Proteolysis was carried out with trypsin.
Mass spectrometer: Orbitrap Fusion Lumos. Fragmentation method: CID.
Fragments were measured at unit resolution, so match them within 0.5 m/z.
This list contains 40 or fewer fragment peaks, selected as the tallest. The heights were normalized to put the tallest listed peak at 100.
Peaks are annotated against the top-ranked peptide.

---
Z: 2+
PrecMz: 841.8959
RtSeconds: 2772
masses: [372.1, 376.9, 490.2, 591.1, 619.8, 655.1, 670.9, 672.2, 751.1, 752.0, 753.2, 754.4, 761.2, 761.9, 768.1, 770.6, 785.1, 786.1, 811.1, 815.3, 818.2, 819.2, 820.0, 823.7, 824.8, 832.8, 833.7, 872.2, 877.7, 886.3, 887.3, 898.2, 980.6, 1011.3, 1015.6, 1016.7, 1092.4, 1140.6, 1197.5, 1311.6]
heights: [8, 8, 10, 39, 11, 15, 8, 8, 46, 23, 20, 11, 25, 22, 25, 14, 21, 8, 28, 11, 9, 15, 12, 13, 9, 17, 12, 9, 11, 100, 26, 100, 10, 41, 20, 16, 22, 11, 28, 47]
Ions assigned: 376.9: y3 | 490.2: y4 | 591.1: y5 | 811.1: y7 | 898.2: y8 | 1011.3: y9 | 1140.6: y10 | 1197.5: y11 | 1311.6: y12 | 372.1: b4 | 672.2: b7 | 785.1: b8 | 872.2: b9 | 1092.4: b11 | 655.1: b7-NH3 | 768.1: b8-NH3 | 832.8: precursor-H2O++ | 786.1: b8 isotope
Candidates:
  SGNINGEISGYTLDDK 99%
Formula: C70H111N19O29; Calculated mass: 1681.7795 Da; Precursor error: -1.3 ppm; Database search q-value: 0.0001; Order not shown by the fragments: S1-I4, G10-Y11, D14-K16